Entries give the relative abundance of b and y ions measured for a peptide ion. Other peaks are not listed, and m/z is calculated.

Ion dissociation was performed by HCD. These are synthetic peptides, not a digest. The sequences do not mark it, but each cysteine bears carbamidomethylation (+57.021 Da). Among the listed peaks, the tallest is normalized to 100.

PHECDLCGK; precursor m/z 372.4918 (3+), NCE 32
[147.113,53](y1) [204.134,49](y2) [235.119,95](b2) [364.162,100](b3) [364.165,100](y3) [477.249,13](y4)
[639.219,33](b5)

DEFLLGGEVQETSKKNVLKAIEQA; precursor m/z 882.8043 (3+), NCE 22
[218.114,4](y2) [245.077,18](b2) [392.145,41](b3) [505.229,35](b4) [618.313,22](b5) [675.335,7](b6)
[772.456,6](y7) [843.973,5](y15++) [986.539,15](y18++) [1015.050,100](y19++) [1058.568,6](b19++) [1071.592,55](y20++)
[1128.134,18](y21++) [1150.628,6](b21++)

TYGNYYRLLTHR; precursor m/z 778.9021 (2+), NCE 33
[175.119,100](y1) [265.118,10](b2) [312.178,10](y2) [322.140,5](b3) [413.226,13](y3) [436.183,3](b4)
[526.310,8](y4) [561.314,2](y8++) [599.246,4](b5) [639.394,14](y5) [646.847,6](y10++) [728.378,6](y11++)
[918.410,7](b7) [1031.495,3](b8) [1144.579,9](b9) [1245.626,10](b10) [1382.685,32](b11)

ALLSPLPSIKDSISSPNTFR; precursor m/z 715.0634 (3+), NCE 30
[175.119,19](y1) [185.128,93](b2) [298.213,100](b3) [317.669,21](y5++) [322.187,3](y2) [361.185,6](y6++)
[385.245,29](b4) [423.235,3](y3) [537.278,23](y4) [626.320,10](y11++) [634.331,46](y5) [721.363,25](y6)
[774.904,21](y14++) [808.395,91](y7) [921.479,13](y8) [923.489,46](y17++) [980.031,26](y18++) [1008.511,16](y9)
[1123.538,18](y10) [1222.704,7](b12)

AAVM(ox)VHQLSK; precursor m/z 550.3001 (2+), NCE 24
[143.081,10](b2) [147.113,18](y1) [234.145,26](y2) [242.150,22](b3) [347.229,15](y3) [389.185,28](b4)
[429.729,26](y7++) [475.287,24](y4) [479.263,100](y8++) [488.254,17](b5) [514.781,32](y9++) [612.346,50](y5)
[625.313,21](b6) [711.415,35](y6) [753.371,12](b7) [858.450,48](y7) [866.455,24](b8) [953.487,16](b9)
[957.519,16](y8)

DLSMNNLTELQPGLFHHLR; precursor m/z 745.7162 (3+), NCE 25
[175.119,4](y1) [229.118,28](b2) [288.203,4](y2) [316.150,18](b3) [425.262,3](y3) [488.777,25](y8++)
[552.807,3](y9++) [562.321,4](y4) [609.349,11](y10++) [673.870,12](y11++) [709.389,4](y5) [724.394,83](y12++)
[780.936,34](y13++) [788.361,4](b7) [837.957,33](y14++) [894.979,80](y15++) [960.499,40](y16++) [976.548,37](y8)
[1004.015,100](y17++) [1104.606,3](y9)

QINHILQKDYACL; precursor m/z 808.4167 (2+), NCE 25
[242.150,8](b2) [292.133,100](y2) [363.170,14](y3) [493.252,20](b4) [526.233,11](y4) [545.804,6](b9++)
[606.336,26](b5) [627.336,12](b10++) [630.824,10](y10++) [662.854,19](b11++) [687.845,20](y11++) [719.420,22](b6)
[742.869,26](b12++) [744.387,13](y12++) [769.355,28](y6) [847.478,24](b7) [897.413,14](y7) [1010.498,39](y8)
[1090.600,12](b9) [1123.582,15](y9) [1253.664,12](b10) [1260.641,13](y10) [1324.701,20](b11) [1374.683,7](y11)

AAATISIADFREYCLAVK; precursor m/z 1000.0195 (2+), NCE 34
[143.081,41](b2) [147.113,61](y1) [214.119,44](b3) [246.181,50](y2) [315.166,69](b4) [317.218,28](y3)
[428.250,15](b5) [430.302,7](y4) [515.282,10](b6) [590.333,14](y5) [753.396,8](y6) [785.372,7](b14++)
[786.398,11](y13++) [842.940,15](y14++) [877.433,6](b16++) [893.464,14](y15++) [928.982,10](y16++) [1038.540,10](y8)
[1185.609,91](y9) [1246.643,7](b12) [1300.635,27](y10) [1371.673,70](y11) [1409.706,15](b13) [1484.757,33](y12)
[1569.737,15](b14) [1571.789,100](y13) [1682.821,10](b15) [1684.873,26](y14) [1753.858,27](b16) [1785.920,10](y15)
[1852.926,11](b17) [1856.958,8](y16)

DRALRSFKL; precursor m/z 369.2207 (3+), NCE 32
[132.102,76](y1) [260.197,8](y2) [272.135,21](b2) [306.682,85](b5++) [325.703,1](y5++) [343.172,20](b3)
[350.198,93](b6++) [382.245,1](y6++) [407.265,2](y3) [417.763,2](y7++) [423.733,81](b7++) [456.257,21](b4)
[487.780,100](b8++) [494.297,2](y4) [612.358,2](b5) [650.398,4](y5) [699.390,4](b6) [846.458,4](b7)

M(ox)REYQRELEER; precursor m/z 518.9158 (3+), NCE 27
[175.119,22](y1) [304.162,67](y2) [416.220,2](y6++) [433.186,9](b3) [440.708,7](b6++) [480.249,2](y7++)
[505.230,12](b7++) [546.288,8](y4) [561.772,20](b8++) [561.781,20](y8++) [596.250,2](b4) [626.293,100](b9++)
[626.302,100](y9++) [675.331,9](y5) [690.814,31](b10++) [724.308,2](b5)

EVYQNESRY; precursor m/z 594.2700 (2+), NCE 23
[182.081,9](y1) [229.118,32](b2) [338.182,8](y2) [392.182,7](b3) [398.683,21](y6++) [425.214,29](y3)
[480.215,100](y7++) [503.733,11](b8++) [520.240,7](b4) [529.749,4](y8++) [554.257,22](y4) [634.283,4](b5)
[668.300,93](y5) [763.326,5](b6) [796.358,52](y6) [959.422,91](y7) [1006.459,3](b8)